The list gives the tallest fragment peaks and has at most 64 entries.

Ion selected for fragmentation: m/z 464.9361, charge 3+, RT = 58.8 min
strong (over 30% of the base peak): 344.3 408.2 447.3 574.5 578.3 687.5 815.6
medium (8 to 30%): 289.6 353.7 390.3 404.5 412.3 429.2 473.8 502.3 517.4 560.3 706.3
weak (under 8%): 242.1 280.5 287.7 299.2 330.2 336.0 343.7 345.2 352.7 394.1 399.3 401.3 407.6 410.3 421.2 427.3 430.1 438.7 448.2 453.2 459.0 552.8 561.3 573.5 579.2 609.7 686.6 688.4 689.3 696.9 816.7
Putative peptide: [+304.2071]-VIGLQMGTNR (99%)
Modifications: a TMTpro tag on the N-terminus; Molecular formula: C53[13C]7H106N16[15N]2O17S; Share of listed intensity explained: 85%; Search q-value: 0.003; From protein: Transgelin-2 (TAGLN2, P37802); Position in protein: 173-182; Organism: Homo sapiens; Order taken from the database: V1-I2, T8-R10
Assignments: 289.6 y5++ | 344.3 b4++ | 353.7 y6++ | 390.3 y3 | 401.3 y7-H2O++ | 408.2 b5++ | 410.3 y7++ | 429.2 y4-H2O | 430.1 y4-H2O isotope | 438.7 y8++ | 447.3 y4 | 448.2 y4 isotope | 473.8 b6++ | 502.3 b7++ | 517.4 b2 | 560.3 y5-H2O | 561.3 y5-H2O isotope | 574.5 b3 | 578.3 y5 | 579.2 y5 isotope | 687.5 b4 | 689.3 y6-NH3 | 706.3 y6 | 815.6 b5 | 816.7 b5 isotope

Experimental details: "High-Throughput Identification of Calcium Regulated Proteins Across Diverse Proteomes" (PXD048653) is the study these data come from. Sample from Homo sapiens. Sample details: strain: HEK293T; material: cell lysate, soluble fraction after heating; treatment: thermal gradient 42-62 °C (PISA); fraction: 2. enzyme=trypsin. Spectra were recorded on Orbitrap Eclipse using CID fragmentation. Fragments were measured at unit resolution, so match them within 0.5 m/z.